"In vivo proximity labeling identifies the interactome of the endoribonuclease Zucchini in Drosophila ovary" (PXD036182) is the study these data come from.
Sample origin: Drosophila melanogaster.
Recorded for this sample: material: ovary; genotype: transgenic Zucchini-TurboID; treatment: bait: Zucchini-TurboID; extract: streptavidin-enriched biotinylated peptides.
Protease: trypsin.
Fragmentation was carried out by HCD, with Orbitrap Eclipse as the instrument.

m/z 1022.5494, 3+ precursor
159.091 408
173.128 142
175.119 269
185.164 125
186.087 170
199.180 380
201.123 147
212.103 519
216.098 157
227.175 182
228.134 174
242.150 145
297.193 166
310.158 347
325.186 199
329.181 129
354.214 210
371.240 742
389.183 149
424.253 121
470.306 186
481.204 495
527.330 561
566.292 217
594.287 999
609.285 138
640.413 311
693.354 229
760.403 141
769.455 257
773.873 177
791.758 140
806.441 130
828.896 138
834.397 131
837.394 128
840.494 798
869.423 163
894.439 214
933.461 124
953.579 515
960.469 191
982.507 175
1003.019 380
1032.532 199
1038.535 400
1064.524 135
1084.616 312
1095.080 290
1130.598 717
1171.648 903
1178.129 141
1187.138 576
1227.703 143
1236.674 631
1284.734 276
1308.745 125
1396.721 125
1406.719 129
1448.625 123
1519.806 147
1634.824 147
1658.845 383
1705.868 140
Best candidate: [Gln->pyro-Glu]-QASPNIVIALAGNKADLSNIRVVEFDEAK
Assignment confidence: 90%
Theoretical neutral mass: 3064.6193 Da
Explained intensity: 39%
Bonds covered: 13 of 28
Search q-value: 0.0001
Taxon: Drosophila melanogaster
Fragment annotation: 201.123 y2-NH3 | 242.150 int LAG | 325.186 int PNI | 329.181 y3-H2O | 424.253 int PNIV | 481.204 b5 | 566.292 a6 | 594.287 b6 | 609.285 y5 | 693.354 b7 | 760.403 y13++ | 806.441 b8 | 837.394 y7 | 1003.019 y18++ | 1038.535 y19++ | 1095.080 y20++ | 1130.598 y21++ | 1178.129 y22-H2O++ | 1187.138 y22++ | 1236.674 y23++ | 1406.719 y12 | 1519.806 y13 | 1634.824 y14 | 1705.868 y15